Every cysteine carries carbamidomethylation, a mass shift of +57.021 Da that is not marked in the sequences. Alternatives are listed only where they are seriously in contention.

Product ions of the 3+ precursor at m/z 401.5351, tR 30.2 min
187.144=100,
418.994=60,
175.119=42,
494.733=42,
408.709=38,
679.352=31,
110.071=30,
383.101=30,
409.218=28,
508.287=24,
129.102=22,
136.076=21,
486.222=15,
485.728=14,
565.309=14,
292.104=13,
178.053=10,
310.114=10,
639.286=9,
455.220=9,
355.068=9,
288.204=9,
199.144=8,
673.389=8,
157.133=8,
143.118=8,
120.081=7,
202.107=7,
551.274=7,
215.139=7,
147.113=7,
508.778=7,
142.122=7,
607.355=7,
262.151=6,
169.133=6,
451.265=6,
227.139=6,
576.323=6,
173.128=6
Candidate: TIGDHNNYLR
ID confidence: 0.99
Close rivals: none found
Calculated monoisotopic mass: 1201.5840 Da
Mass error: -0.4 ppm
Bonds covered: 8 of 9
Measured neutral mass: 1201.583 Da
Residues whose order the peaks leave open: G3-D4
Marked peaks:
187.144=100 [a2],
418.994=60 [none],
175.119=42 [y1],
494.733=42 [y8++],
408.709=38 [y6++],
679.352=31 [y5],
110.071=30 [Imm-H],
383.101=30 [none],
409.218=28 [none],
508.287=24 [none],
129.102=22 [none],
136.076=21 [Imm-Y],
486.222=15 [y8-NH3++],
485.728=14 [y8-H2O++],
565.309=14 [y4],
292.104=13 [none],
178.053=10 [none],
310.114=10 [internal GDH],
639.286=9 [none],
455.220=9 [none],
355.068=9 [none],
288.204=9 [y2],
199.144=8 [none],
673.389=8 [none],
157.133=8 [none],
143.118=8 [none],
120.081=7 [none],
202.107=7 [none],
551.274=7 [y9++],
215.139=7 [b2],
147.113=7 [none],
508.778=7 [none],
142.122=7 [none],
607.355=7 [none],
262.151=6 [none],
169.133=6 [none],
451.265=6 [y3],
227.139=6 [none],
576.323=6 [none],
173.128=6 [none]

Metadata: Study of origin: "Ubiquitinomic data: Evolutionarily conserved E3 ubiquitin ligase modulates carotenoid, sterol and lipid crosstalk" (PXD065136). The sample material stems from Phaffia rhodozyma. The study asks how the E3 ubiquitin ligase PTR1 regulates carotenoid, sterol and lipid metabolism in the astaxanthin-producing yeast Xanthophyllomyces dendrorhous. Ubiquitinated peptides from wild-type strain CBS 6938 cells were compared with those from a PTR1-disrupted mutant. Sample conditions: strain: CBS 6938; material: cells; time: 12 h culture; extract: K-ε-GG ubiquitin remnant peptide enrichment. Cleaved with trypsin. Spectra from Q Exactive HF-X, fragmentation method HCD.